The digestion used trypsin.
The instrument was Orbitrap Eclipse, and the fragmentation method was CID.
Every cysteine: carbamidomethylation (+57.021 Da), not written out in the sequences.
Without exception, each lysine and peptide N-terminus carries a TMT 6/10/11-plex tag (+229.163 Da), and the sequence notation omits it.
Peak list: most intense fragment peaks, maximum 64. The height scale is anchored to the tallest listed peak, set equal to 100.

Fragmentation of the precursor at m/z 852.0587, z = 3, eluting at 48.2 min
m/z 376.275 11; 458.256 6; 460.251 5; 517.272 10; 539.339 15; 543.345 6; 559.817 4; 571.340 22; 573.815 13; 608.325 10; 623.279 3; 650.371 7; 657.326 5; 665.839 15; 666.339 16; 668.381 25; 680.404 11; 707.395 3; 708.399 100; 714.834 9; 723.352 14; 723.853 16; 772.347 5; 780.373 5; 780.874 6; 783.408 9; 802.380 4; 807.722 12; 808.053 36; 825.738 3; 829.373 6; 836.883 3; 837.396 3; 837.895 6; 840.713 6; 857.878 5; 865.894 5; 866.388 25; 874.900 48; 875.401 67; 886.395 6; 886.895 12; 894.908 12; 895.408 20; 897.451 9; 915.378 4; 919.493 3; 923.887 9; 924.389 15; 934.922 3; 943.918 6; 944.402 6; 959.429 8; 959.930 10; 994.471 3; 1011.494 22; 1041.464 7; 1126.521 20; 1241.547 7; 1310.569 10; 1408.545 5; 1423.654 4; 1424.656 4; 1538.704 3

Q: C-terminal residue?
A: K, that is, lysine.

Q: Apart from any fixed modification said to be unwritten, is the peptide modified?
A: Yes, it has phosphorylation on S9.

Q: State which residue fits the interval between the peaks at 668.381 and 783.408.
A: That is a gap of 115.027, so it matches aspartate (D) (residue mass 115.027).

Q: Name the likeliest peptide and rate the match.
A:
1. NNIHPNNIS[Phospho]DDNNDEYK (prob. 0.99)

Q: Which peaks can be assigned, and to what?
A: b4 708.399; y13-H3PO4^2 M+1 875.401; y13-H3PO4^2 874.900; y3 668.381; y6 1011.494; b3 571.340; b14-H3PO4^2 M+1 895.408; y7 1126.521; b11-H3PO4^2 M+1 723.853; b10-H3PO4^2 M+1 666.339; b10-H3PO4^2 665.839; y2 539.339; y13^2 M+1 924.389; b11-H3PO4^2 723.352; b8^2 573.815; b14-H3PO4^2 894.908; a4 680.404; y1 376.275; b7^2 517.272; y9-H3PO4 1310.569; b15-H3PO4^2 M+1 959.930; b9-H3PO4^2 608.325; y4 783.408; y13^2 923.887; y5 897.451; b15-H3PO4^2 959.429; y8 1241.547; y3-H2O 650.371; b13-H3PO4^2 M+1 837.895; b2 458.256; b12-H3PO4^2 M+1 780.874; a3 543.345; b11^2 772.347; b6^2 460.251; b12-H3PO4^2 780.373; y9 1408.545; y10-H3PO4 M+1 1424.656; y10-H3PO4 1423.654; y13-NH3^2 915.378; b13-H3PO4^2 837.396; y6-NH3 994.471; b6 919.493

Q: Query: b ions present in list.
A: b2, b3, b4, b6, b7, b8 and b11.

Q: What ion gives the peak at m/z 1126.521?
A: Identity of m/z 1126.521: y7 - the last 7 residues (DNNDEYK), charge 1+.